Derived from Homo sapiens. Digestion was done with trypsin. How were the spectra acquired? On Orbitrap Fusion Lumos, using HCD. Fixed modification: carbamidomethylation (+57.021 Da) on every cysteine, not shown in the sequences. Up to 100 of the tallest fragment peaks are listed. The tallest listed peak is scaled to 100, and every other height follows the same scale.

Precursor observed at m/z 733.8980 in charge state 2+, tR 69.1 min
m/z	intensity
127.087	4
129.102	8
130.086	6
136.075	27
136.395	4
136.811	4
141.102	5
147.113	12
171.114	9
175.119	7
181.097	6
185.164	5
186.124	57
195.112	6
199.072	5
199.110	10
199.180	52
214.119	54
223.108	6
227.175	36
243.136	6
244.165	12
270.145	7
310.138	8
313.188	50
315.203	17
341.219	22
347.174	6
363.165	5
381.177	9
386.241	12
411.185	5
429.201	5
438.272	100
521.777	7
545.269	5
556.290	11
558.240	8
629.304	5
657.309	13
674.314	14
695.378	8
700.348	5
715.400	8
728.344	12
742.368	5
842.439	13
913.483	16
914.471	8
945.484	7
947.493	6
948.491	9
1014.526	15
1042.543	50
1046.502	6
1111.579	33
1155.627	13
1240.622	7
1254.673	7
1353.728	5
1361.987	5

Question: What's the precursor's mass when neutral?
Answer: 1465.781 Da, obtained as 2 × (m/z − 1.00728).

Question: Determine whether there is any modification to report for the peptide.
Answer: No, nothing to report.

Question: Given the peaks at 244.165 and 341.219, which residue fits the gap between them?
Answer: The step is 97.054; proline (P) has residue mass 97.053 and matches it.

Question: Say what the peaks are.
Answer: y1 at 147.113, y2 at 244.165, y3 at 341.219, y4 at 438.272, y6 at 695.378, y7 at 842.439, y8 at 913.483, y9 at 1014.526, y10 at 1111.579, y10^2 at 556.290, y11 at 1240.622, b2 at 227.175, y1-H2O at 129.102, y1-NH3 at 130.086, a2 at 199.180, PTA internal at 270.145, AFQ internal at 347.174, PTAFQ internal at 545.269, PTAFQE internal at 674.314

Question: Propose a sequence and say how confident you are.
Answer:
1) ILEPTAFQEPPPK [near certain, 99%]